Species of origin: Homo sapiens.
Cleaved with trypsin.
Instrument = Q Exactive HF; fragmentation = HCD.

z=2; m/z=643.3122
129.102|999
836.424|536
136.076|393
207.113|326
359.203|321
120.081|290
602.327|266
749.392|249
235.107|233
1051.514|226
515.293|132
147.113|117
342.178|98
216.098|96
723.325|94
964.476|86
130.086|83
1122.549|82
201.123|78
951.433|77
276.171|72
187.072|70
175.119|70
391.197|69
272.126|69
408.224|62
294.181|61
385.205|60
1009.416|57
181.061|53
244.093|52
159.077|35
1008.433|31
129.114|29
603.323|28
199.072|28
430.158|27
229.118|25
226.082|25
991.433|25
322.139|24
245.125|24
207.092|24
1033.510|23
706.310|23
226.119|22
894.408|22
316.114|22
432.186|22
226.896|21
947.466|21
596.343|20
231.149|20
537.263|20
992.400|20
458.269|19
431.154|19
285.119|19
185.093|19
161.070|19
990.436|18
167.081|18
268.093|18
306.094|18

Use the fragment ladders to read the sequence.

The precursor, m/z 643.3122 with charge state 2+, has neutral mass 1284.610 Da.

Reading from the C-terminal end, the y series starts at water plus a proton (19.018):
y1 175.119: +156.101 = R
y3 359.203: +184.084 = tentatively P + S, order unknown
y4 458.269: +99.066 = V
y5 515.293: +57.024 = G
y6 602.327: +87.034 = S
y7 749.392: +147.065 = F
y8 836.424: +87.032 = S
y9 964.476: +128.052 = Q
y10 1051.514: +87.038 = S
y11 1122.549: +71.035 = A
From the last y ion to the whole peptide (MH+): 163.07 = Y

b-ion ladder, read starting at the N-terminus, from a single proton (1.007):
b2 235.107: +234.100 = tentatively A + Y, or F + S, or H + P, order unknown
b3 322.139: +87.032 = S

These steps get as far as YASQSFSGV[gap 184.084]R, leaving the gaps open.

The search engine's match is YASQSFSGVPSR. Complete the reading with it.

184.084 = PS (calculated 184.085)
Calculated mass 1284.610 Da; observed 1284.610 Da.

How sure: secure, 99%
Matched peaks:
120.081  imm(F)
129.114  imm(R)
136.076  imm(Y)
159.077  internal AS
167.081  internal PS-H2O
175.119  y1
185.093  internal PS
207.113  a2
216.098  internal SQ
235.107  b2
245.125  y2-NH3
322.139  b3
342.178  y3-NH3
359.203  y3
391.197  internal FSGV
432.186  b4-H2O
458.269  y4
515.293  y5
602.327  y6
749.392  y7
836.424  y8
964.476  y9
1033.510  y10-H2O
1051.514  y10
1122.549  y11